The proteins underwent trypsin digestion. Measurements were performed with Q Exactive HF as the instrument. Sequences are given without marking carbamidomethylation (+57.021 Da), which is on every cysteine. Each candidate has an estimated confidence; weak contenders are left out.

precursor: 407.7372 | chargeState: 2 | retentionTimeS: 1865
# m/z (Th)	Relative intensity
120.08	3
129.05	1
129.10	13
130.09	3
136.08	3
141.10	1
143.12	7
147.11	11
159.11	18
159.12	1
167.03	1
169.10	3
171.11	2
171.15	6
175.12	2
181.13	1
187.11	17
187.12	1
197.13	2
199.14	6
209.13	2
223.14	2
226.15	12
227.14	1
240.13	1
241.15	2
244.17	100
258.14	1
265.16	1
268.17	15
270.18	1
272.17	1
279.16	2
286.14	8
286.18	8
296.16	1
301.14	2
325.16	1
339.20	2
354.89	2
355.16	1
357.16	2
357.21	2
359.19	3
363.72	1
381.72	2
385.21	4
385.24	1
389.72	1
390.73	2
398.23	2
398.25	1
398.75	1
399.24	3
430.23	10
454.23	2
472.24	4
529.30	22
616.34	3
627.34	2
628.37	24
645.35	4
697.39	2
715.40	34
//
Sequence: VSVAVDPK (prob. 0.99)
Mods: none; Calculated monoisotopic mass: 813.4596 Da; Error: +0.3 ppm; Explained intensity: 78%; Bonds covered: 7 of 7; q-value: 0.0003; Residues whose order the peaks leave open: none
Explained peaks:
y2: 244.17
y7: 715.40
y6: 628.37
y5: 529.30
a2: 159.11
b2: 187.11
b3-H2O: 268.17
y1-H2O: 129.10
y2-H2O: 226.15
y1: 147.11
b3: 286.18
internal AVD: 286.14
internal VA-CO: 143.12
internal VAVD: 385.21
y3: 359.19
y1-NH3: 130.09
b2-H2O: 169.10
b4-H2O: 339.20
y7-H2O: 697.39
internal VA: 171.11
b4: 357.21
internal SVA-H2O: 240.13
internal SVA: 258.14
y2-NH3: 227.14
internal VAV: 270.18